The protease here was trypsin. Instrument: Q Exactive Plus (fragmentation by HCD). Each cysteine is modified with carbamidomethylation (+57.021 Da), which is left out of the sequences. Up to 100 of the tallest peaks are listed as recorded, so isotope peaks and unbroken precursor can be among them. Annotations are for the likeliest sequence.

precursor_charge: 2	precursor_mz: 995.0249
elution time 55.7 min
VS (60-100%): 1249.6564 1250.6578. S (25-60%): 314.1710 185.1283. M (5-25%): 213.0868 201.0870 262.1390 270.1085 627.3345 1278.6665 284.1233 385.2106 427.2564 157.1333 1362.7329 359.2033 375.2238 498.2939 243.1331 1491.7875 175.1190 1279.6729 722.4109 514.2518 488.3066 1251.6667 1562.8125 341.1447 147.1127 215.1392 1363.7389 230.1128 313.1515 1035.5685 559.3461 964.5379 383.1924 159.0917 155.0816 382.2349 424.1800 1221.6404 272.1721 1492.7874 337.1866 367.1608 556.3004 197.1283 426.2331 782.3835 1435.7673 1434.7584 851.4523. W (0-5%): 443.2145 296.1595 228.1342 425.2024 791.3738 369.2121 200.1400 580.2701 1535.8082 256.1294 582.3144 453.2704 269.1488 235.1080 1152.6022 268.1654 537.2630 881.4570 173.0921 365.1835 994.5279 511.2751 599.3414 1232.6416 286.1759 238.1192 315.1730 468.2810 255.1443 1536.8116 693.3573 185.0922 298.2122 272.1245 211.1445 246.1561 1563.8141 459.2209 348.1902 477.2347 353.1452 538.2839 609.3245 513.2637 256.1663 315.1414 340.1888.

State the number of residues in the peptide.
Peptide length = 19 residues.

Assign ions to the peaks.
147.1127 (y1 +K); 262.1390 (y2 +D); 375.2238 (y3 +I); 488.3066 (y4 +L); 559.3461 (y5 +A); 722.4109 (y6 +Y); 851.4523 (y7 +E); 964.5379 (y8 +L); 1035.5685 (y9 +A); 1221.6404 (y10 +W); 1278.6665 (y11 +G); 1434.7584 (y13 +GV); 1535.8082 (y14 +T); 268.1654 (b3 +LGP); 383.1924 (b4 +D); 365.1835 (b4-H2O); 537.2630 (b6-H2O); 693.3573 (b8-H2O); 159.0917 (imm. W); 1279.6729 (y11 M+1); 1435.7673 (y13 M+1); 1536.8116 (y14 M+1)

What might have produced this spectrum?
1) LGPDATGVGWALEYALIDK [0.90]

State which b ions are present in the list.
b3 and b4.